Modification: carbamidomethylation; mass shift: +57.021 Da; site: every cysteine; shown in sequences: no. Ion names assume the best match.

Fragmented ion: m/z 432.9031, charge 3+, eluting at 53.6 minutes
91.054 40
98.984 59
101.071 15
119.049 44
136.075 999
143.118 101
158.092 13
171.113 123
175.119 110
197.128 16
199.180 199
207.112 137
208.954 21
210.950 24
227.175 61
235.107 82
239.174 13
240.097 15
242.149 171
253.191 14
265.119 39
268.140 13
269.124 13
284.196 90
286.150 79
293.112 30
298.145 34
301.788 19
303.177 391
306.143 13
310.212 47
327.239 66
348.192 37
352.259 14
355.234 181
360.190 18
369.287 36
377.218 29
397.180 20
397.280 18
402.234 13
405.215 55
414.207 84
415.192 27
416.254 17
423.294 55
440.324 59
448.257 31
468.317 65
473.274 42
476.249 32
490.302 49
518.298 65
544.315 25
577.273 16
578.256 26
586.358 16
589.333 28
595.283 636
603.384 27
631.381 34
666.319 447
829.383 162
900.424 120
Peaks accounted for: y1 175.12, y2 303.18, y4 595.28, y4++ 298.15, y5 666.32, y6 829.38, y6++ 415.19, y7 900.42, b2 227.18, b3 284.20, b4 397.28, b5 468.32, b6 631.38, y1-NH3 158.09, y2-NH3 286.15, y3-H2O 414.21, y4-H2O 577.27, y4-NH3 578.26, a2 199.18, a4 369.29, a5 440.32, a6 603.38, int(IG-CO) 143.12, int(IG) 171.11, int(AY-CO) 207.11, int(AY) 235.11, int(GLA) 242.15, int(YE-CO) 265.12, int(YE) 293.11, int(AYA) 306.14, int(LAY) 348.19, int(IGLA) 355.23, int(GLAY) 405.22, Q immonium 101.07, Y immonium 136.08
Candidate sequences:
- LIGLAYAYEQR (0.99)
Modifications: none | Chemical formula: C60H93N15O17 | Precursor mass error: +0.1 ppm | Bond coverage: 8 of 10 | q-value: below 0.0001 | Protein: Amidase domain-containing protein (SMACR_00502, A0A8S9A442) | Location: 527-537 | Order not shown by the fragments: Y8-E9

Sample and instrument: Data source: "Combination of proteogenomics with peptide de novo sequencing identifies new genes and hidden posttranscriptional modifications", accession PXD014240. Sample from Sordaria macrospora. The protease here was trypsin.